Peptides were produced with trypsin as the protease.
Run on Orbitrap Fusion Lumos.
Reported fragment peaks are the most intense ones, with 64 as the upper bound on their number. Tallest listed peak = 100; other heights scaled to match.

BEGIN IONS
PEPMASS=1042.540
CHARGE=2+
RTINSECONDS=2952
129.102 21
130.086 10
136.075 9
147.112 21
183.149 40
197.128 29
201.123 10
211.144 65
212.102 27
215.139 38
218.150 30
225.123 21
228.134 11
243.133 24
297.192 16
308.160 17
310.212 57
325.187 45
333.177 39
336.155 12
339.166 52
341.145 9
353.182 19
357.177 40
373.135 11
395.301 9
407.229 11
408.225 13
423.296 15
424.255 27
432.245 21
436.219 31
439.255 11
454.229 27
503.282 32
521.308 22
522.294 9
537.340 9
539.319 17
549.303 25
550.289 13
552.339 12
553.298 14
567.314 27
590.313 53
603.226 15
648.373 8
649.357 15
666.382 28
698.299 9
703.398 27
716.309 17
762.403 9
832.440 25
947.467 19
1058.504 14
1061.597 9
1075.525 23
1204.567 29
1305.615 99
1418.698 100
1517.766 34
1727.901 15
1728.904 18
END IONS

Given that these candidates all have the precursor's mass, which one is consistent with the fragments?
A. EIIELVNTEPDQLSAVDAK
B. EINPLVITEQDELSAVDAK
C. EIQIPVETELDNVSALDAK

Best fit: B
Series b and y, matched ions: 8 for A, 20 for B and 5 for C.

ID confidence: 0.99
Fragment matches:
y1-H2O 129.102
y1-NH3 130.086
y1 147.112
internal PL-CO 183.149
y2-NH3 201.123
internal PL 211.144
internal NP 212.102
a2 215.139
y2 218.150
b2-H2O 225.123
internal IN 228.134
b2 243.133
internal PLV 310.212
internal INP 325.187
y3 333.177
b3-H2O 339.166
b3 357.177
internal EQD 373.135
internal PLVI 423.296
internal NPLV 424.255
y4 432.245
b4-H2O 436.219
b4 454.229
y5 503.282
a5 539.319
b5-H2O 549.303
b5-NH3 550.289
b5 567.314
y6 590.313
b6-H2O 648.373
b6-NH3 649.357
b6 666.382
y7 703.398
y8 832.440
y9 947.467
y10-NH3 1058.504
y10 1075.525
y11 1204.567
y12 1305.615
y13 1418.698
y14 1517.766
y16 1727.901
y16 M+1 1728.904